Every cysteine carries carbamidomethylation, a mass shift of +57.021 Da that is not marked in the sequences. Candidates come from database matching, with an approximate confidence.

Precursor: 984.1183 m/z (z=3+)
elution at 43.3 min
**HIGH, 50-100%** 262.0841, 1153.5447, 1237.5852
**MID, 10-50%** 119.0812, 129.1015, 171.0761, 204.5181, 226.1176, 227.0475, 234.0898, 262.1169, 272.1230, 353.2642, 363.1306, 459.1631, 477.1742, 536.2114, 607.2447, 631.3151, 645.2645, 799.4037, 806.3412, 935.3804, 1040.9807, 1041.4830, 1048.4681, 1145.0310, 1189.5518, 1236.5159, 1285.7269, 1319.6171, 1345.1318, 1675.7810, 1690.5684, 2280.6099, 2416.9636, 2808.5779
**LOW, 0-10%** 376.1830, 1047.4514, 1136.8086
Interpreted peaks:
y3 +NDK 376.1830
y4 +C 536.2114
y5 +A 607.2447
y7 +AQ 806.3412
y9 +VE(+14.02) 1048.4681
y12 +GTL 1319.6171
y15 +PCV 1675.7810
y19^2+ 1040.9807
y21^2+ +PQ 1153.5447
y23^2+ +PA 1237.5852
b2 +TC 262.0841
b3 +T 363.1306
b4 +N 477.1742
b6 +PA 645.2645
y1-18 129.1015
y21-17^2+ 1145.0310
b4-18 459.1631
a2 234.0898
internal PQ 226.1176
internal PQYGGK 631.3151
y19^2+ isotope 1041.4830
Interpretation: TCTNPAPQYGGKPCVGTLVE(+14.02)AQACNDK - 40% or other - 60%
Measured neutral mass: 2949.333 Da

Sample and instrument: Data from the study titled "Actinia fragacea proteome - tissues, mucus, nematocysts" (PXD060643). The sample comes from Actinia fragacea. Conditions of this sample: extract: SDT buffer protein extract, trypsin digest. Protease: trypsin. Data were collected on Q Exactive HF.